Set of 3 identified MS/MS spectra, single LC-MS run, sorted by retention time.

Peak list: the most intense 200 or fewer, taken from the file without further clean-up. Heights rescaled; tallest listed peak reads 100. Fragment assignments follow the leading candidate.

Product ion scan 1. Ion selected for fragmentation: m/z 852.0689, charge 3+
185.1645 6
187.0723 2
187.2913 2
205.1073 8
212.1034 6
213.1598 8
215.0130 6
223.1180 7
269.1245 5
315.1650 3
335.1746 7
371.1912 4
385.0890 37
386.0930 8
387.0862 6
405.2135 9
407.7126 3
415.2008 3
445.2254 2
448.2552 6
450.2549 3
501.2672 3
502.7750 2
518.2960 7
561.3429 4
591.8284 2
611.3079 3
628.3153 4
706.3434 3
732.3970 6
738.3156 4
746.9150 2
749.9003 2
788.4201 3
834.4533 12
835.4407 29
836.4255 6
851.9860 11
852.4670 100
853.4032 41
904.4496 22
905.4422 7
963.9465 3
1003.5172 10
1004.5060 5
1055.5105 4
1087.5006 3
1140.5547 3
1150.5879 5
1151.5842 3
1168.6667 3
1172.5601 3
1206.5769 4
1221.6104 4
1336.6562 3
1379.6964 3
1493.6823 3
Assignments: 732.3970 y6; 904.4496 y8; 1003.5172 y9; 1150.5879 y10; 1221.6104 y11; 611.3079 y11++; 1336.6562 y12; 963.9465 y17++; 212.1034 b2; 269.1245 b3; 628.3153 b6; 315.1650 int. KDA; 415.2008 int. PGIM(ox); 1151.5842 y10 isotope
Potential peptides: {"NPGIM(ox)VGM(ox)EEKDAFVGDEAQTKR": "strong"}
Modified residues: oxidation on M5 and oxidation on M8
Protein match: Actin-1 (ACT1, Q8I4X0)

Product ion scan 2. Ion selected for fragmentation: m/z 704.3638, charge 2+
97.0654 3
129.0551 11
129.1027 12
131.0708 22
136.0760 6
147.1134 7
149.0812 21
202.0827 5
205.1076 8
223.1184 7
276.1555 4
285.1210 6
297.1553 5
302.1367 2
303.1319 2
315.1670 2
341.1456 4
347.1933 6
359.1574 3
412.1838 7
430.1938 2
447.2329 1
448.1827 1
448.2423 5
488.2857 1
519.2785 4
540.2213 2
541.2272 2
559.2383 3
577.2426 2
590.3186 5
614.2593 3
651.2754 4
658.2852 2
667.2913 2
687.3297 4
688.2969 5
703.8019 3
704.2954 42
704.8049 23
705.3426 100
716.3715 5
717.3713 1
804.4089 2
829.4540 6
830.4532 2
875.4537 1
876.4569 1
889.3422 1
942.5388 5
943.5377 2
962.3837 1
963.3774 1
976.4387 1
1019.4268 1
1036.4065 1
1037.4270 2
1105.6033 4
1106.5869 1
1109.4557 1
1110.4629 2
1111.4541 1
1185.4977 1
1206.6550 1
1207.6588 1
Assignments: 147.1134 y1; 488.2857 y4; 716.3715 y6; 829.4540 y7; 942.5388 y8; 1105.6033 y9; 1206.6550 y10; 202.0827 b2; 303.1319 b3; 129.1027 y1-H2O; 285.1210 b3-H2O; 448.1827 b4-H2O; 136.0760 imm Y; 717.3713 y6 isotope; 830.4532 y7 isotope; 943.5377 y8 isotope; 1207.6588 y10 isotope
Potential peptides: {"NSTYLLNNNLNK": "very strong"}
Modified residues: none
Protein match: Uncharacterized protein (PF3D7_0813000, A0A5K1K7Z9)

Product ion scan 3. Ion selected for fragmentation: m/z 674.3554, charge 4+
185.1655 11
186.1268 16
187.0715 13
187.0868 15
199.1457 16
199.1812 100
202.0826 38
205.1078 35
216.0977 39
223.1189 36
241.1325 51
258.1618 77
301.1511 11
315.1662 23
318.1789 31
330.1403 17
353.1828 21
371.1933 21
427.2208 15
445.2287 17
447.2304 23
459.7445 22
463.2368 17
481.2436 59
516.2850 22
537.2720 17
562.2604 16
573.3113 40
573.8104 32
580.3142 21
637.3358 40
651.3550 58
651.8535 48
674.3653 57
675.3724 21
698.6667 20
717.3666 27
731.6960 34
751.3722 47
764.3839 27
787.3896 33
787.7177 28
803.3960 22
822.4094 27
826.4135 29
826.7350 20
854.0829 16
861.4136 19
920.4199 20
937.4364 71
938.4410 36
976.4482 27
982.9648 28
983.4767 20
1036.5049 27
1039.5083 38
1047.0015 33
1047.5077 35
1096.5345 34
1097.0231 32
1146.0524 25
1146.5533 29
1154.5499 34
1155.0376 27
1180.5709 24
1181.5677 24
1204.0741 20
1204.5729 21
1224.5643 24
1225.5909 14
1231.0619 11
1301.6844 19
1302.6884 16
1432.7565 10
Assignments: 318.1789 y3; 481.2436 y4; 580.3142 y5; 637.3358 y6; 751.3722 y7; 822.4094 y8; 937.4364 y9; 1036.5049 y10; 1224.5643 y12; 301.1511 y3-NH3; 920.4199 y9-NH3; 199.1812 a2; 938.4410 y9 isotope
Potential peptides: {"LIPAKEHGAVQINVGMVDANGVYNGK": "strong"}
Modified residues: none
Protein match: 40S ribosomal protein S21 (PF3D7_1144000, Q8IHS5)

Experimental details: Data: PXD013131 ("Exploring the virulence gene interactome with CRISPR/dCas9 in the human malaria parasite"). The sample derives from Plasmodium falciparum 3D7. Protein cleavage by trypsin. Fragmentation was carried out by HCD, with Q Exactive HF-X as the instrument.